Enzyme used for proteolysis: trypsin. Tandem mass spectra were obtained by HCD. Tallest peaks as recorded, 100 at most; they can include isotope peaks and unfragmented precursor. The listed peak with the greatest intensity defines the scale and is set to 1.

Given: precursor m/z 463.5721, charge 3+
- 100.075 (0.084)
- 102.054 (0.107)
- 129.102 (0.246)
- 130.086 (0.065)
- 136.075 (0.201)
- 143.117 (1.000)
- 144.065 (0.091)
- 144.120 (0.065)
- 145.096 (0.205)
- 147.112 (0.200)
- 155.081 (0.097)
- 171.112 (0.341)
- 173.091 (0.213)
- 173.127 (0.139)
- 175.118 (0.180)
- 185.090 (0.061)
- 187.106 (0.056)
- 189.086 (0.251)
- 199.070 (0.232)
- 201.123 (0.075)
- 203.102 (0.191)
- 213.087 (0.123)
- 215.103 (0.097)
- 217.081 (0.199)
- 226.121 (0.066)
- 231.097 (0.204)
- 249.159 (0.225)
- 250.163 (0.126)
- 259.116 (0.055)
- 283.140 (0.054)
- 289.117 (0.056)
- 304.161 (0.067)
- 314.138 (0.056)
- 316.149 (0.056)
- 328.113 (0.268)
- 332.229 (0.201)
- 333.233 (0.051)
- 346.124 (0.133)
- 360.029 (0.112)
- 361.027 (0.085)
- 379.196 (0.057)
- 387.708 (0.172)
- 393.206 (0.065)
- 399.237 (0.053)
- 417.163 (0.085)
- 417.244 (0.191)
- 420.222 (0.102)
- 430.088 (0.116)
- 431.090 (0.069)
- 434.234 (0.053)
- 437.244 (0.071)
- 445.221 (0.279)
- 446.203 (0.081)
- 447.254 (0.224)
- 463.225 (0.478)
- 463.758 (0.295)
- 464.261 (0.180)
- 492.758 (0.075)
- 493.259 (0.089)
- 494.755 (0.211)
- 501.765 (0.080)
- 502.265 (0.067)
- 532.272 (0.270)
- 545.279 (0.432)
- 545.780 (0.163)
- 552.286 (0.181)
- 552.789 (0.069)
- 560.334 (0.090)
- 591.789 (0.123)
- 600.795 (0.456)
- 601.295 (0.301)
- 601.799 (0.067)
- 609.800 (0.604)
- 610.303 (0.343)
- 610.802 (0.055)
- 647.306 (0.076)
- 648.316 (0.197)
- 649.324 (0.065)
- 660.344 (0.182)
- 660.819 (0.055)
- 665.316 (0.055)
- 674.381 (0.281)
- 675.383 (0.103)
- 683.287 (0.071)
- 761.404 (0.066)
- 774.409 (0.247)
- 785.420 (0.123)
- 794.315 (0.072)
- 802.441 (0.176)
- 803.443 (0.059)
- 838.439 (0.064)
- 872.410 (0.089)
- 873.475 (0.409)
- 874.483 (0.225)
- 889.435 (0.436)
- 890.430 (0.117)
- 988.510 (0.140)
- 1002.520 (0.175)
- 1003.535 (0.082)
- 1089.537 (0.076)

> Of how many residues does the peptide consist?
Residues: 13.

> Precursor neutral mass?
Result 1387.694 Da; calc: (m/z − 1.00728) × 3.

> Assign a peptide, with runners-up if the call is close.
AVDTEAQNIDGKK
Certainty: firm, 99%

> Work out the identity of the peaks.
102.054 imm. E, 129.102 y1-H2O, 130.086 y1-NH3, 143.117 a2, 144.120 a2+i, 147.112 y1, 171.112 b2, 316.149 int VDT, 328.113 int DTE-H2O, 332.229 y3, 333.233 y3+i, 346.124 int DTE, 393.206 y7-NH3²⁺, 417.163 int DTEA, 437.244 y8²⁺, 447.254 y4, 492.758 y9-H2O²⁺, 493.259 y9-H2O²⁺+i, 501.765 y9²⁺, 502.265 y9²⁺+i, 552.286 y10²⁺, 552.789 y10²⁺+i, 560.334 y5, 600.795 y11-H2O²⁺, 601.295 y11-H2O²⁺+i, 601.799 y11-H2O²⁺+2i, 609.800 y11²⁺, 610.303 y11²⁺+i, 610.802 y11²⁺+2i, 674.381 y6, 675.383 y6+i, 785.420 y7-NH3, 802.441 y7, 803.443 y7+i, 873.475 y8, 874.483 y8+i, 1002.520 y9

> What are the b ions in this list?
b2.

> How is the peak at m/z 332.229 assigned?
The peak at m/z 332.229 comes from y3, that is, the last 3 residues (GKK), charge 1+.

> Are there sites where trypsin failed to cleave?
1, namely after K12.